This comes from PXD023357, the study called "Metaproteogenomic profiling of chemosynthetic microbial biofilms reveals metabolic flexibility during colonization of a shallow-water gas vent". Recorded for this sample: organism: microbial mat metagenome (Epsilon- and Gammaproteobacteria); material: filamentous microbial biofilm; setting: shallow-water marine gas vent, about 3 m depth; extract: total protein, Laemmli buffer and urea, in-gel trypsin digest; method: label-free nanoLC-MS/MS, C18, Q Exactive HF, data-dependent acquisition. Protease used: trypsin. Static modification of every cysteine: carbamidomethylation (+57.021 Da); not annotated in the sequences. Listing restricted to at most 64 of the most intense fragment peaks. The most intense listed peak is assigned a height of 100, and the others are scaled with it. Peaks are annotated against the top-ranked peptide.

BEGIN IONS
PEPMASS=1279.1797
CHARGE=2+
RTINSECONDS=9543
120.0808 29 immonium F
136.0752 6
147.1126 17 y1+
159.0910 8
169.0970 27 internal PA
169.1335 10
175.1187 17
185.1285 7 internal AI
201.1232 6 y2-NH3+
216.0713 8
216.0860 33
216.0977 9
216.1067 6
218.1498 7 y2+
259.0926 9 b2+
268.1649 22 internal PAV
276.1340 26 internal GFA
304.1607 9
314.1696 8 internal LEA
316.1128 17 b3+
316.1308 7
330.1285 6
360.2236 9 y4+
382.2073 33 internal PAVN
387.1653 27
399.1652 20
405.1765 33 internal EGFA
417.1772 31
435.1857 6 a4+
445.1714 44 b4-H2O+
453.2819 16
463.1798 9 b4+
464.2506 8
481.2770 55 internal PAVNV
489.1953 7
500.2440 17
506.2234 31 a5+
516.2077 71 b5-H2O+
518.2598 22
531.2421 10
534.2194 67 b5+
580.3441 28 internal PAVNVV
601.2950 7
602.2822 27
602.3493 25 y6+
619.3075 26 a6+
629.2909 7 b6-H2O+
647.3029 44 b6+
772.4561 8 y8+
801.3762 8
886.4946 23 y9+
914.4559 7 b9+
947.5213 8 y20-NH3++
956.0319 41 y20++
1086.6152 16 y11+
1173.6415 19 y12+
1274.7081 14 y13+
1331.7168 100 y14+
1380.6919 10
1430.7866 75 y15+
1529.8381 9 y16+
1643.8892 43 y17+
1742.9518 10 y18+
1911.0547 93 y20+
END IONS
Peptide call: EEGFAIPAVNVVGTSSINAVLEAAAK (99%)
Elemental formula: C113H185N29O38
Theoretical neutral mass: 2556.3435 Da
Precursor mass error: +0.5 ppm
Intensity explained: 77%
Cleavages seen: 19 of 25
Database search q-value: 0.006